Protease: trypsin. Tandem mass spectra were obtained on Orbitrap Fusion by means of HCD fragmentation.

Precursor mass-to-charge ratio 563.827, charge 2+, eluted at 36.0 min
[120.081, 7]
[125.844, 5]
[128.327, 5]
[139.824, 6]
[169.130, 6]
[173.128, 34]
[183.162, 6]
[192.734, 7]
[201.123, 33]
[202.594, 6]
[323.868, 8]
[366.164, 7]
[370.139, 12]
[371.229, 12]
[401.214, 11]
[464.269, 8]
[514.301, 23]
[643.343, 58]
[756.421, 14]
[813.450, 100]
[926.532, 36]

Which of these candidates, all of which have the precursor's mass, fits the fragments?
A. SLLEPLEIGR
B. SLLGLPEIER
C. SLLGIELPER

Pick C, SLLGIELPER. Matches among the b and y ions: 3 for A, 6 for B and 8 for C.

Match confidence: 99%
Identified fragments: 401.214 is y3 +PER, 514.301 is y4 +L, 643.343 is y5 +E, 756.421 is y6 +I, 813.450 is y7 +G, 926.532 is y8 +L, 201.123 is b2 +SL, 371.229 is b4 +LG, 173.128 is a2